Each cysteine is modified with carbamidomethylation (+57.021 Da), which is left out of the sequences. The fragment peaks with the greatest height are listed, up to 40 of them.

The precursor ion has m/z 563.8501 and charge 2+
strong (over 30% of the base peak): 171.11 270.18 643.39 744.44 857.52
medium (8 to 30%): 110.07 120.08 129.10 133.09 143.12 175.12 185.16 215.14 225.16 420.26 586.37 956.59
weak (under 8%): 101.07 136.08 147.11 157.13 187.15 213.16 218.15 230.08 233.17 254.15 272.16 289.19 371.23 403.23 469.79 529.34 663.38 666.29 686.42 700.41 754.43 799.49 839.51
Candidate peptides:
- GLVLTGGGALLR (confidence 99%)
Elemental formula: C50H91N15O14
Calculated mass: 1125.6870 Da
Mass error: -1.2 ppm
Explained intensity: 78%
Cleavages seen: 8 of 11
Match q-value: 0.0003
Neutral mass: 1125.686 Da
Order not fixed by the main ion series: G1-L2, G8-L10
Labelled peaks:
ion	m/z
a2	143.12
b2	171.11
y1	175.12
internal LV-CO	185.16
internal LT-CO	187.15
internal LV	213.16
internal LT	215.14
internal LTG-H2O	254.15
b3	270.18
internal LTG	272.16
internal VLTG	371.23
y9-H2O++	420.26
y10-H2O++	469.79
y5	529.34
y6	586.37
y7	643.39
y8	744.44
b10	839.51
y9	857.52
y10	956.59

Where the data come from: Proteins were digested with trypsin.